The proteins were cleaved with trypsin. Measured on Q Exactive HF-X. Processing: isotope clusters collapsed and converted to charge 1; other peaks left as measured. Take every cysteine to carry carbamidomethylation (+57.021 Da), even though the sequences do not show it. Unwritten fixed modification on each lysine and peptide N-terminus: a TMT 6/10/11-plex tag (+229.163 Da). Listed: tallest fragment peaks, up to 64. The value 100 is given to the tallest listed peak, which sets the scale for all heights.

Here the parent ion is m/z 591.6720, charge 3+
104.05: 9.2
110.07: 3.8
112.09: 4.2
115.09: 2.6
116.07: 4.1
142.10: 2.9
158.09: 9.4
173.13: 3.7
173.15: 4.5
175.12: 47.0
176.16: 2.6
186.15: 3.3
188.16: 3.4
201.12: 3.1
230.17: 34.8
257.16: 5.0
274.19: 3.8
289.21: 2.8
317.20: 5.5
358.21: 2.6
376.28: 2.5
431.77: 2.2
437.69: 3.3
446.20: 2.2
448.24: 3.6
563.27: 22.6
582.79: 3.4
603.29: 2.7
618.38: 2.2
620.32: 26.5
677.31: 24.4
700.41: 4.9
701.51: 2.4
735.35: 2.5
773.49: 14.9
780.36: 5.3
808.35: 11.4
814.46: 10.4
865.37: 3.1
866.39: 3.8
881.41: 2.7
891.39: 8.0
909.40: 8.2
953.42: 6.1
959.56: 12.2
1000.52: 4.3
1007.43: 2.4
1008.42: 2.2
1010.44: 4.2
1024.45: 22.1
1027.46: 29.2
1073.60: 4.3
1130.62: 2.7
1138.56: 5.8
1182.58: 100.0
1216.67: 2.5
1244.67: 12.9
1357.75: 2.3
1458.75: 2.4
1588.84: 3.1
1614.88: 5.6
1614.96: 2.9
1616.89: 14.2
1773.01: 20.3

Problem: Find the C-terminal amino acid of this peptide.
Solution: Arginine, R.

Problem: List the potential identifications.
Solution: AKDAN(+0.98)NGNLQLR - 0.98

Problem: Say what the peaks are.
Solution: 175.12 [y1], 700.41 [y6], 814.46 [y7], 1000.52 [y9], 773.49 [b3], 959.56 [b5], 1073.60 [b6], 1130.62 [b7], 1244.67 [b8], 1357.75 [b9], 158.09 [y1-NH3], 1216.67 [a8], 1773.01 [parent], 112.09 [R-NH3 immonium], 230.17 [tag ion]

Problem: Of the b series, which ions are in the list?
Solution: b3, b5, b6, b7, b8 and b9.